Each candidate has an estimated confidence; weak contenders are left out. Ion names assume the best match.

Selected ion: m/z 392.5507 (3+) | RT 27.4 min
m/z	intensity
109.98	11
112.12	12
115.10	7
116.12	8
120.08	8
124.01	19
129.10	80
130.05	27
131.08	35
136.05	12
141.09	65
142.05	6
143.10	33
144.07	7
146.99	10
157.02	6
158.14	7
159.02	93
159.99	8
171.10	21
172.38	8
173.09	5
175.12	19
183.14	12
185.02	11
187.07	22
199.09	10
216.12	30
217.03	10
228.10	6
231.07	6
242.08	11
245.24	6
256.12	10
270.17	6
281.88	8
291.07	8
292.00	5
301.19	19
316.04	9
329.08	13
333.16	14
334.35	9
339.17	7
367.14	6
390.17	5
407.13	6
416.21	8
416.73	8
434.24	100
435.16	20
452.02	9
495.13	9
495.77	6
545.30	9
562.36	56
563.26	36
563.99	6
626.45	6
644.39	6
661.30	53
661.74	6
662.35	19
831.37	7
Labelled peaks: {"175.12": "y1", "333.16": "y3", "434.24": "y4", "562.36": "y5", "661.30": "y6", "831.37": "y8", "416.73": "y8^2", "452.02": "y9^2", "187.07": "b2", "157.02": "y1-H2O", "158.14": "y1-NH3", "545.30": "y5-NH3", "644.39": "y6-NH3", "256.12": "b3-H2O", "159.02": "a2", "435.16": "y4 M+1"}
Proposed sequence: GESAGIVKTTGR (very strong, 99%)
PTMs: none; Molecular formula: C48H86N16O18; Precursor mass error: -0.3 ppm; Explained intensity: 39%; Bonds covered: 8 of 11; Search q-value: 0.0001; From protein: Inter alpha-trypsin inhibitor, heavy chain 4 (Itih4, A6X935); Precursor neutral mass: 1174.630 Da; Order not shown by the fragments: G1-E2, G5-I6, T10-G11

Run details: Sample source (organism): Mus musculus. Cleaved with trypsin. Fragment masses are of low resolution, good to about 0.5 m/z.